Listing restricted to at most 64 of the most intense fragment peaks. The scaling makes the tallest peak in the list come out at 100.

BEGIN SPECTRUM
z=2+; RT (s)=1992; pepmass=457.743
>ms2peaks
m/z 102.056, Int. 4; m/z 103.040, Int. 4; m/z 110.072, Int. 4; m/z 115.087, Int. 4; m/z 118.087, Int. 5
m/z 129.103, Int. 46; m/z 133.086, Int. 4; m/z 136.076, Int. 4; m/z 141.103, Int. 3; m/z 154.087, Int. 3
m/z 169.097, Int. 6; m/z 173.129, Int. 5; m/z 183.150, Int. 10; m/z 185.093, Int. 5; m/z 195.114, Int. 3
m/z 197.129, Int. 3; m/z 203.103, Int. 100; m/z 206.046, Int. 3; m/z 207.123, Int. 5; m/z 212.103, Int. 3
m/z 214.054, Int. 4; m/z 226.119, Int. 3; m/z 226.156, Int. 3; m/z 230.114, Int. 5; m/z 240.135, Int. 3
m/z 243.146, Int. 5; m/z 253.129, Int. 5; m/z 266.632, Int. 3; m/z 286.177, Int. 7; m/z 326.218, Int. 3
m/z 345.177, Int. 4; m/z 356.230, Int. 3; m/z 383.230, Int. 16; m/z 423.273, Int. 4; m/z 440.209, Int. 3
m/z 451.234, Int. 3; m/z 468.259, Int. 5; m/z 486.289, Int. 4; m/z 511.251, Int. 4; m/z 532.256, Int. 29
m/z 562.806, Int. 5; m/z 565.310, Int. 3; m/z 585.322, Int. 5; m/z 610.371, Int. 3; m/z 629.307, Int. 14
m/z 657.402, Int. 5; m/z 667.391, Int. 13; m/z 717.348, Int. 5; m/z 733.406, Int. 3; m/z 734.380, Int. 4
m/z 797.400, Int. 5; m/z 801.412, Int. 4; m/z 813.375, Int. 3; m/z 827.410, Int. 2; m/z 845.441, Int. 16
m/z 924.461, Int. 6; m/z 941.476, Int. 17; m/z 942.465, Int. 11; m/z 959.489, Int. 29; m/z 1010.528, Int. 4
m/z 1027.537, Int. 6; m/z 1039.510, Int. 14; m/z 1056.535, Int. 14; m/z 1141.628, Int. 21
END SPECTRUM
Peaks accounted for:
y1 +V 118.087
y3 +PA 286.177
y4 +P 383.230
b5 532.256
b5^2+ 266.632
b6 +P 629.307
b8 +PA 797.400
b5-CH4SO 468.259
b6-CH4SO 565.310
b8-CH4SO 733.406
Sequences that fit:
* KM[Oxidation]QGAPPAV | very likely
Mods: oxidation on M2 | Calculated monoisotopic mass: 913.4691 Da | Matched intensity: 17% | Backbone bonds with an ion: 3 of 8 | Organism: Homo sapiens | Neutral mass: 913.471 Da | Order not shown by the fragments: K1-A5, P7-A8

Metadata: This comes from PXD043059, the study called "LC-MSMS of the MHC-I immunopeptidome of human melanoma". The analysed material came from Homo sapiens. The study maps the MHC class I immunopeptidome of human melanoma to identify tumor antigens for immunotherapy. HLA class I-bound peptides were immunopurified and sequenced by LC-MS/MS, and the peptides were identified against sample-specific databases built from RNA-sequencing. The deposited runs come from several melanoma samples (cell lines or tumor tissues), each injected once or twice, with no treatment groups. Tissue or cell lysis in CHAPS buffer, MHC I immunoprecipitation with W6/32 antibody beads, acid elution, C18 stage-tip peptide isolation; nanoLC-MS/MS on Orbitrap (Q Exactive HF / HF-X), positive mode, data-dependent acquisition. Experimental condition: extract: MHC class I immunoprecipitated peptides. These peptides were analyzed without prior protease digestion.